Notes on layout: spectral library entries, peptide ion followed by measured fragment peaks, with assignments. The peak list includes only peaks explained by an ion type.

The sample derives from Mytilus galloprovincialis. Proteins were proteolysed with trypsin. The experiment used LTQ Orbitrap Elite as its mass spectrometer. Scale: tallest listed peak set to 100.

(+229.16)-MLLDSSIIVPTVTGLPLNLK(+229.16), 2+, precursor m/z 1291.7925
230.172 69 cleaved tag
333.219 23 a1+
361.212 43 b1+
376.280 16 y1+
446.302 11 a2+
474.299 49 b2+
489.363 14 y2+
603.409 14 y3+
702.411 58 b4+
789.441 40 b5+
813.544 52 y5+
858.463 21 b6-H2O+
876.475 100 b6+
961.567 30 a7+
971.547 12 b7-H2O+
989.562 67 b7+
1102.646 40 b8+
1201.708 20 b9+
Confidence in the match: firm, 99%